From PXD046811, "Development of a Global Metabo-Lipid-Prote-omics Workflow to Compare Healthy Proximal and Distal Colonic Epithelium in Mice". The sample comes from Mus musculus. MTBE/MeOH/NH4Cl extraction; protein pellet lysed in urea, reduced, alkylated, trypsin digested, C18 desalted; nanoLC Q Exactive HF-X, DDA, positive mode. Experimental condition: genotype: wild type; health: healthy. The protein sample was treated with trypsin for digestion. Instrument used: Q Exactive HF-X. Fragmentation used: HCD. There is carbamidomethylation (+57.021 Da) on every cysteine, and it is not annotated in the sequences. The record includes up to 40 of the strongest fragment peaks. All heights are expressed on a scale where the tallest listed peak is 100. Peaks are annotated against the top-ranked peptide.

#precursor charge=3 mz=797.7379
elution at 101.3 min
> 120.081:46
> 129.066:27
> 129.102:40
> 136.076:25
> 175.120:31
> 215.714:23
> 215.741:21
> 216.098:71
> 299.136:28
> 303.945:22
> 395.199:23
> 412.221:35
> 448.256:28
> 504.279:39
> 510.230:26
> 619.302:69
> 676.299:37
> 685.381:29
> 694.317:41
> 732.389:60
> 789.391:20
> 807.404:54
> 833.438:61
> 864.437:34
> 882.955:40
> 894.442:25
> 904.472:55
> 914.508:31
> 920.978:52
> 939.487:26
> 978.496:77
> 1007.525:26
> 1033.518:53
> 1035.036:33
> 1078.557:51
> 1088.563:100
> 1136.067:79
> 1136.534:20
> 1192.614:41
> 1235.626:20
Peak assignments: 175.120 is y1 +R; 504.279 is y4 +SLE; 619.302 is y5 +D; 732.389 is y6 +L; 833.438 is y7 +T; 904.472 is y8 +A; 1033.518 is y9 +E; 882.955 is y15(2+); 1088.563 is y19(2+); 216.098 is b2 +TN; 299.136 is int NPS; 412.221 is int PSNL; 136.076 is immonium Y
Candidate peptides:
#1 TNPSNLPYKETLEATLDSLER - high, 99%
Modified residues: none
Chemical formula: C103H167N27O38
Bond coverage: 9 of 20
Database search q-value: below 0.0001
From protein: Methyltransferase like 27 (Mettl27, Q8BGM4)
Residues: 170-190